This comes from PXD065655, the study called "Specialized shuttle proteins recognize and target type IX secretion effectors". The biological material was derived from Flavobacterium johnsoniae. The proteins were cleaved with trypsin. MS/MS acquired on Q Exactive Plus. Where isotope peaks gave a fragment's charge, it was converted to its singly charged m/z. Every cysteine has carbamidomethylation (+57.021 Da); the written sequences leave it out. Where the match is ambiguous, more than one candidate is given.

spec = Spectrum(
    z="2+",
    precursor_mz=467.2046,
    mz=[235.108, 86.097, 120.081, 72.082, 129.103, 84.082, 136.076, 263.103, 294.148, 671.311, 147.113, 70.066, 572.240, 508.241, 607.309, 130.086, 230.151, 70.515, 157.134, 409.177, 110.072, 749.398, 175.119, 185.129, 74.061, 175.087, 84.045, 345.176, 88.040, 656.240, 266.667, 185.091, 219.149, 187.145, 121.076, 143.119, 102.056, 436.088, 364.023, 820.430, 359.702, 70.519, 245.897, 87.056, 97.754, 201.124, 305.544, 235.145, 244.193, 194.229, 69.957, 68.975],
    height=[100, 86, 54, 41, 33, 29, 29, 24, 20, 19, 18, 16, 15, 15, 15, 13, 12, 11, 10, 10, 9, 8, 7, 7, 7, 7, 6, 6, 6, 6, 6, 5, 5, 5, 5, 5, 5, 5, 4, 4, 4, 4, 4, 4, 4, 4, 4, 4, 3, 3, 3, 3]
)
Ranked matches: {"DFVYDM(ox)K": 0.99}
Mods: oxidation on M6; Molecular formula: C42H60N8O14S; Calculated monoisotopic mass: 932.3950 Da; Mass error: -0.3 ppm; Share of listed intensity explained: 63%; Backbone bonds with an ion: 5 of 6; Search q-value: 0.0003; Order not shown by the fragments: D1-F2
Ions assigned:
- y1, 147.11
- y2, 294.15
- y3, 409.18
- y4, 572.24
- y5, 671.31
- b2, 263.10
- y1-H2O, 129.10
- y1-NH3, 130.09
- y2-CH4SO, 230.15
- y3-CH4SO, 345.18
- y4-CH4SO, 508.24
- y5-CH4SO, 607.31
- a1, 88.04
- a2, 235.11
- imm V, 72.08
- imm K-NH3, 84.08
- imm F, 120.08
- imm Y, 136.08